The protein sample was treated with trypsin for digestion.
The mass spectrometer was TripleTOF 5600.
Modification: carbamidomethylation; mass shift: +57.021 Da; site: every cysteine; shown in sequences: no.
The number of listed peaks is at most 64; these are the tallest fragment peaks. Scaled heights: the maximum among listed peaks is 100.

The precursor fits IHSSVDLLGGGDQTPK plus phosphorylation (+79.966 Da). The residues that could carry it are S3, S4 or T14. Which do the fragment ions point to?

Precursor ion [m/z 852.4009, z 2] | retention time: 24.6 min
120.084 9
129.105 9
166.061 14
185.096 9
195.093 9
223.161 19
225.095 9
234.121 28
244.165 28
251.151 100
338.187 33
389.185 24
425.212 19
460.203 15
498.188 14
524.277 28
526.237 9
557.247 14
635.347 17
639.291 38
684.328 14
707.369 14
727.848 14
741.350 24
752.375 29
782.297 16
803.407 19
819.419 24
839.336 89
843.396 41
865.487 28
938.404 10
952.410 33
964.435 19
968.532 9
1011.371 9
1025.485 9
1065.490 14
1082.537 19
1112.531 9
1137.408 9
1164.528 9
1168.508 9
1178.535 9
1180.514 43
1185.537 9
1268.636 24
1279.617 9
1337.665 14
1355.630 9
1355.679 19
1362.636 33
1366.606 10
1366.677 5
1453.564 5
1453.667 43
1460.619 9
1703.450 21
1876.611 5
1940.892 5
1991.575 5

There is a fit between y8 at 839.336, y9 at 952.410 and y11 at 1180.514 and T14, and none between y8 at 839.336, y9 at 952.410 and y11 at 1180.514 and S4. Judged by b3 at 338.187, y8 at 839.336 and y11 at 1180.514, the fit is to T14 and not to S3. With the modification at T14, the peptide reads IHSSVDLLGGGDQT(ph)PK.

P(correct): 99%
Assignments:
m/z 244.17: y2 +PK
m/z 782.30: y7
m/z 839.34: y8 +G
m/z 952.41: y9 +L
m/z 1065.49: y10 +L
m/z 1180.51: y11 +D
m/z 1366.61: y13 +SV
m/z 1453.67: y14 +S
m/z 251.15: b2 +IH
m/z 338.19: b3 +S
m/z 425.21: b4 +S
m/z 524.28: b5 +V
m/z 865.49: b8 +DLL
m/z 1279.62: b13
m/z 1460.62: b14 +T(ph)
m/z 684.33: y7-H3PO4
m/z 741.35: y8-H3PO4
m/z 1082.54: y11-H3PO4
m/z 1268.64: y13-H3PO4
m/z 1355.68: y14-H3PO4
m/z 803.41: precursor-H3PO4(2+)
m/z 843.40: precursor-H2O(2+)
m/z 225.10: HS internal